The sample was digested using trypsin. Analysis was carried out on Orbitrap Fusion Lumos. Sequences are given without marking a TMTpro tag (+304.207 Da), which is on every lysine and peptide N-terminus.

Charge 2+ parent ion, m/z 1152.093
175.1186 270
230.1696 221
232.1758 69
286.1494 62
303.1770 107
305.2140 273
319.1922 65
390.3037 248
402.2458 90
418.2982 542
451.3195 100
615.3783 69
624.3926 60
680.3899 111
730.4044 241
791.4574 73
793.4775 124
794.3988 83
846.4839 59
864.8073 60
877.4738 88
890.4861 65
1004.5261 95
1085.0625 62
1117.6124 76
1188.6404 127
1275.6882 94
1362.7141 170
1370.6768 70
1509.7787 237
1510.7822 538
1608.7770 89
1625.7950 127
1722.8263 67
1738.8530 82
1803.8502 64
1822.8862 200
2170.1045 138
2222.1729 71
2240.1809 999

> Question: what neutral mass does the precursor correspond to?
Result 2302.171 Da; calc: (m/z − 1.00728) × 2.

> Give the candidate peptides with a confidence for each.
LM(+15.99)NDFSSALNNFQVVQR (confidence 99%)

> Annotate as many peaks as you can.
175.12 is y1, 286.15 is y2-NH3, 303.18 is y2, 305.21 is whole tag, 390.30 is a1, 402.25 is y3, 418.30 is b1, 615.38 is b3-CH4SO, 730.40 is b4-CH4SO, 794.40 is b4, 877.47 is b5-CH4SO, 890.49 is y7, 1004.53 is y8, 1117.61 is y9, 1188.64 is y10, 1275.69 is y11, 1362.71 is y12, 1509.78 is y13, 1738.85 is y15

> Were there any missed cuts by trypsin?
There are none.

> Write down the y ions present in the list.
y1, y2, y3, y7, y8, y9, y10, y11, y12, y13 and y15.